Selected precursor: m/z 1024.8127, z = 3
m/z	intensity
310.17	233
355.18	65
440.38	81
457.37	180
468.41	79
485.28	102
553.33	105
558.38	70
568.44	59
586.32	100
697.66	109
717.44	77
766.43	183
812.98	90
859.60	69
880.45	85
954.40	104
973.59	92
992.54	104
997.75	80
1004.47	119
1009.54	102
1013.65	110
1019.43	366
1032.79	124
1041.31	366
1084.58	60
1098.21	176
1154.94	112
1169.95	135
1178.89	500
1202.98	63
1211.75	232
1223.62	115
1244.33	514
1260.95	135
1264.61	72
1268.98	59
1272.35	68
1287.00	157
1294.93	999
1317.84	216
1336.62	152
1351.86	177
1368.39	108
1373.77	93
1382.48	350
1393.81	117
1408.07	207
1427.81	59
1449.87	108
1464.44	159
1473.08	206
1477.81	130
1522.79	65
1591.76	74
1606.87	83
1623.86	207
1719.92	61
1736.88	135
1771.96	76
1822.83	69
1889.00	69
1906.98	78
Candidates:
1. KENITMC(cam)DSSGIITEERVENGGVNEYK (0.99)
PTMs: carbamidomethylation on C7
Formula: C126H206N36O49S2
Precursor error: -0.4 ppm
Matched intensity: 67%
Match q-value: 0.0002
Residues the ladder does not order: N3-I4, C7-D8, R17-V18, G21-V23, Y26-K27
Labelled peaks:
310.17 → y2
457.37 → a4
468.41 → b4-NH3
485.28 → b4
553.33 → y4
558.38 → a5
568.44 → b5-H2O
586.32 → b5
697.66 → y12^2
717.44 → b6
766.43 → y7
880.45 → y8
954.40 → y17^2
992.54 → b8
997.75 → y18^2
1009.54 → y9
1032.79 → b18^2
1041.31 → y19^2
1178.89 → y21^2
1223.62 → b11
1244.33 → y22^2
1260.95 → b23^2
1264.61 → y11
1294.93 → y23^2
1317.84 → b24^2
1336.62 → b12
1382.48 → b25^2
1393.81 → y12
1408.07 → y25^2
1473.08 → y26^2
1522.79 → y13
1623.86 → y14
1719.92 → y15-NH3
1736.88 → y15
1889.00 → y17-H2O
1906.98 → y17

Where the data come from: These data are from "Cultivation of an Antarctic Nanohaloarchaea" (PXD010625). The sample: run type: fraction series; organism: Candidatus Nanohaloarchaeum antarcticus with Halorubrum lacusprofundi (enrichment co-culture); material: cells (whole cell protein extract); extract: SDS-PAGE gel slice, in-gel trypsin digest; fraction: gel slice 95-175 kDa. The protease here was trypsin. Instrument = Orbitrap Fusion Lumos. MS2 resolution: low (0.5 m/z tolerance).